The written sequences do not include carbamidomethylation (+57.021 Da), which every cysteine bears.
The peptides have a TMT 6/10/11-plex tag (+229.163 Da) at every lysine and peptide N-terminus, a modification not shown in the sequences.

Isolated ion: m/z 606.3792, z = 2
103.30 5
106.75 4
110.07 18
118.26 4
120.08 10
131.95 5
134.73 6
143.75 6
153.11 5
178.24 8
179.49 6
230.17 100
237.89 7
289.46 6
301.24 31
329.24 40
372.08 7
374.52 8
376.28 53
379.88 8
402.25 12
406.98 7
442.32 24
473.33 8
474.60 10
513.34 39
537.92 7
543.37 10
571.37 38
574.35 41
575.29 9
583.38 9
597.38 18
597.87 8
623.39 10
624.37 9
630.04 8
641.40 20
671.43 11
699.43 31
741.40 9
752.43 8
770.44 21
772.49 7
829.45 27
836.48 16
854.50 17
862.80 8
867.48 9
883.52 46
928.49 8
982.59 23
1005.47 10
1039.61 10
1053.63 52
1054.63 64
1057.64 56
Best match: VSPSVHK
Assignment confidence: 60%
Observed mass: 1210.744 Da
Explained peaks: 376.28 [y1], 513.34 [y2], 883.52 [y6], 329.24 [b1], 699.43 [b5], 836.48 [b6], 301.24 [a1], 671.43 [a5], 597.38 [parent-H2O²⁺], 597.87 [parent-NH3²⁺], 110.07 [imm(H)], 230.17 [whole tag]

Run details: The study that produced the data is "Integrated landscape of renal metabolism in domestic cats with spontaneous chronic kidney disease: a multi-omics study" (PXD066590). Derived from Felis catus. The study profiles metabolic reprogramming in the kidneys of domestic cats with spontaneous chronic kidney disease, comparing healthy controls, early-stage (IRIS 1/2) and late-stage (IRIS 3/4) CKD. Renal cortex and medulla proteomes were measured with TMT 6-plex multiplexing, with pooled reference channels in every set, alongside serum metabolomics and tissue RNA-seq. Sample conditions: material: kidney medulla. Digestion: trypsin. The instrument in this experiment was Orbitrap Fusion Lumos.